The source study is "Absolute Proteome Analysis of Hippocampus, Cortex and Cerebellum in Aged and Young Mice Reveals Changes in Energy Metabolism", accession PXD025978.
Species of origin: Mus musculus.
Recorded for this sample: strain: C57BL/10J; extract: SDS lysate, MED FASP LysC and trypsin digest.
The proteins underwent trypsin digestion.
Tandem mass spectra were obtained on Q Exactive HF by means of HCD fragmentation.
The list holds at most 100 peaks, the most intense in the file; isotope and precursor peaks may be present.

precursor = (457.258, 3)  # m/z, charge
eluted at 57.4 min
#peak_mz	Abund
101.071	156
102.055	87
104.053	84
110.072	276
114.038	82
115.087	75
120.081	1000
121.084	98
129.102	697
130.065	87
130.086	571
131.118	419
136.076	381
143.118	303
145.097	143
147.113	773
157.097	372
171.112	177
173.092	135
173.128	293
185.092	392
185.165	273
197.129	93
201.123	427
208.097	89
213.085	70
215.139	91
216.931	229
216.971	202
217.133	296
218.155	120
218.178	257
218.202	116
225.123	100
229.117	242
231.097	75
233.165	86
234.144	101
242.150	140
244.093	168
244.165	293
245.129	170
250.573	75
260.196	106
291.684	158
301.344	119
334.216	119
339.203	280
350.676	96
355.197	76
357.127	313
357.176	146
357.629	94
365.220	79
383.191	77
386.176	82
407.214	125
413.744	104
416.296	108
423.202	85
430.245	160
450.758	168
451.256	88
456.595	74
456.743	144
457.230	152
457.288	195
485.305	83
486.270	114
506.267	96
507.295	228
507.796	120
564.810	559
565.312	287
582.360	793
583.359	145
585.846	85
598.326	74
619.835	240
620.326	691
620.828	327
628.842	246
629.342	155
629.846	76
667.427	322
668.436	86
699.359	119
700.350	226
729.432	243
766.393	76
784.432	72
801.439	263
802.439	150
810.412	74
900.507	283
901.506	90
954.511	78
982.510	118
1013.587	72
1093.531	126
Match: LQDLVNRTPWK, 99%
Mods: none
Chemical formula: C62H100N18O17
Bonds covered: 7 of 10
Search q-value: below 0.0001
Taxon: Mus musculus
Residues whose order the peaks leave open: N6-T8, P9-W10
Ions assigned: Q immonium 101.071; y(1)-18 129.102; y(1)-17 130.086; y(1) 147.113; b(2)-17 225.123; b(2) 242.150; b(3) 357.176; y(3) 430.245; y(7)^2+ 450.758; y(7)^2+ M+1 451.256; y(8)^2+ 507.295; y(8)^2+ M+1 507.796; y(9)^2+ 564.810; y(9)^2+ M+1 565.312; y(10)-18^2+ 619.835; y(10)-17^2+ 620.326; y(10)-17^2+ M+1 620.828; y(10)^2+ 628.842; y(10)^2+ M+1 629.342; y(10)^2+ M+2 629.846; y(6) 801.439; y(6) M+1 802.439; y(7) 900.507; y(7) M+1 901.506; y(8) 1013.587